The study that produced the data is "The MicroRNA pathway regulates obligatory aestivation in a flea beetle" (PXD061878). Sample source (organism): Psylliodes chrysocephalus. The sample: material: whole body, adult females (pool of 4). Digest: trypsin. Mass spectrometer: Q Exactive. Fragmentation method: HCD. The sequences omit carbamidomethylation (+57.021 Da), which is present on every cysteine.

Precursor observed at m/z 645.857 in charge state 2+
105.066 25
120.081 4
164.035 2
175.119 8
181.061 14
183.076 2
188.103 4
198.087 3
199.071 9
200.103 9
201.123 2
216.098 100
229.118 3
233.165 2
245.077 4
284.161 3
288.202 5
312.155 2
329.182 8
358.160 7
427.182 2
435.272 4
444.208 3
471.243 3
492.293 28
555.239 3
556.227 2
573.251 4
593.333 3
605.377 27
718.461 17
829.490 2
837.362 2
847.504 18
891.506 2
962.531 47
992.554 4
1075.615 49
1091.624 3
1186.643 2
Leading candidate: SQIDEILGFLR, firm
PTMs: none; Elemental formula: C58H95N15O18; Monoisotopic mass: 1289.6980 Da; Backbone bonds with an ion: 9 of 10
Fragment ions: 120.08 -> F immonium, 175.12 -> y1, 188.10 -> a2, 198.09 -> b2-H2O, 199.07 -> b2-NH3, 201.12 -> internal-ID-CO, 216.10 -> b2, 229.12 -> internal-ID, 245.08 -> internal-DE, 288.20 -> y2, 312.16 -> b3-NH3, 329.18 -> b3, 358.16 -> internal-IDE, 427.18 -> b4-NH3, 435.27 -> y3, 444.21 -> b4, 471.24 -> internal-IDEI, 492.29 -> y4, 555.24 -> b5-H2O, 556.23 -> b5-NH3, 573.25 -> b5, 593.33 -> y10-H2O++, 605.38 -> y5, 718.46 -> y6, 829.49 -> y7-H2O, 847.50 -> y7, 962.53 -> y8, 1075.62 -> y9, 1186.64 -> y10-NH3